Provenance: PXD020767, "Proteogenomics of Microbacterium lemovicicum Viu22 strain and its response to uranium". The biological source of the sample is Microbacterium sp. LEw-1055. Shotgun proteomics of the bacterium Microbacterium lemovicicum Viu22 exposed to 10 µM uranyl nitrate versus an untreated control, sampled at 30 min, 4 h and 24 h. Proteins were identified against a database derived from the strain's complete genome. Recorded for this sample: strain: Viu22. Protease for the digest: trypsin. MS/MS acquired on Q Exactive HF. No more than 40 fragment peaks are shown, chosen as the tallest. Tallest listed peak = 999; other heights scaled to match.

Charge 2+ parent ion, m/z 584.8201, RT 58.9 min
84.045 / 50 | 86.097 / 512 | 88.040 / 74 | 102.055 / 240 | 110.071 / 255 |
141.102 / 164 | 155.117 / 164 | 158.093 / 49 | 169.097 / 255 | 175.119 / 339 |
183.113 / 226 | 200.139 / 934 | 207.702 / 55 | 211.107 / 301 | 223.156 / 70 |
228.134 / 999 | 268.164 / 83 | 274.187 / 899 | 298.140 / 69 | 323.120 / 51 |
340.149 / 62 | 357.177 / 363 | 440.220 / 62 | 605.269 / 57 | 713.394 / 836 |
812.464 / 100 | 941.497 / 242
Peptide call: NLEVPINDVR, 0.99
Modified residues: none; Chemical formula: C50H85N15O17; Calculated monoisotopic mass: 1167.6248 Da; Precursor mass error: +0.7 ppm; Bond coverage: 5 of 9; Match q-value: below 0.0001; Measured neutral mass: 1167.626 Da; Order taken from the database: N1-L2, P5-D8
Ions assigned: 84.045 imm E-H2O; 86.097 imm L/I; 88.040 imm D; 102.055 imm E; 158.093 y1-NH3; 175.119 y1; 200.139 a2; 211.107 b2-NH3; 228.134 b2; 274.187 y2; 340.149 b3-NH3; 357.177 b3; 713.394 y6; 812.464 y7; 941.497 y8